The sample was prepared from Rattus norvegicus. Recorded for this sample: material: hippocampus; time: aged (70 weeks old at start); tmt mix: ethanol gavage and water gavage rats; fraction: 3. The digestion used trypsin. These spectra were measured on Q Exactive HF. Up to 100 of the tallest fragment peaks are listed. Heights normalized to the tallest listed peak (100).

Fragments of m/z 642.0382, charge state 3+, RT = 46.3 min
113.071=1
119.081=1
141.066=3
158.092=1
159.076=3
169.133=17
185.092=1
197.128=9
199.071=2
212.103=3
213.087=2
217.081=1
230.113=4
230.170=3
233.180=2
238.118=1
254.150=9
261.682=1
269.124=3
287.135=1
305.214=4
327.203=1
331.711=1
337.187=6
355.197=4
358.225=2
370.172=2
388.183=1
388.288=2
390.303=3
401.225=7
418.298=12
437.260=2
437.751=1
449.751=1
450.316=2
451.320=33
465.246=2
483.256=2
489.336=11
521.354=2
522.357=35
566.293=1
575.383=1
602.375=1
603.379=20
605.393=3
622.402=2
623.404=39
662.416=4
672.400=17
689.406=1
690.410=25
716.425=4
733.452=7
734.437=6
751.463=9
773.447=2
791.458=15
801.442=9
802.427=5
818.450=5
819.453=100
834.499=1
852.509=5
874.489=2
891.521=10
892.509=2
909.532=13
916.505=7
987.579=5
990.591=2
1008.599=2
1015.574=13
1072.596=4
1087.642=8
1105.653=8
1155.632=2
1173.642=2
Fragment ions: b5 at 819.453; y3 at 623.404; y2 at 522.357; y1 at 451.320; b4 at 690.410; b3 at 603.379; internal PV-CO at 169.133; b4-H2O at 672.400; a5 at 791.458; b7 at 1015.574; y6 at 909.532; b1 at 418.298; b2 at 489.336; y6-H2O at 891.521; b5-H2O at 801.442; internal PV at 197.128; y4 at 751.463; internal PVG at 254.150; y8-H2O at 1087.642; y8 at 1105.653; b6 at 916.505; y4-H2O at 733.452; y4-NH3 at 734.437; b5-NH3 at 802.427; a7 at 987.579; y5 at 852.509; tag ion at 305.214; b8 at 1072.596; a4 at 662.416; internal PVGT at 355.197; internal TQ at 230.113; internal GTQ-H2O at 269.124; internal TQ-H2O at 212.103; a1 at 390.303; internal GT-H2O at 141.066; internal GT at 159.076; y3-H2O at 605.393; internal PVGTQ at 483.256; y7-H2O at 990.591; internal SE-H2O at 199.071; y7 at 1008.599; y6-NH3 at 892.509; b9-H2O at 1155.632; b9 at 1173.642; internal GTQT at 388.183; internal GTQ at 287.135; internal SE at 217.081; y2²⁺ at 261.682; y5-H2O at 834.499; a3 at 575.383
Potential peptides:
* [TMTpro]-LANSEPVGTQTAK[TMTpro] (near certain, 99%)
Modified residues: a TMTpro tag on the N-terminus and a TMTpro tag on K13
Error: +0.3 ppm
Organism: Rattus norvegicus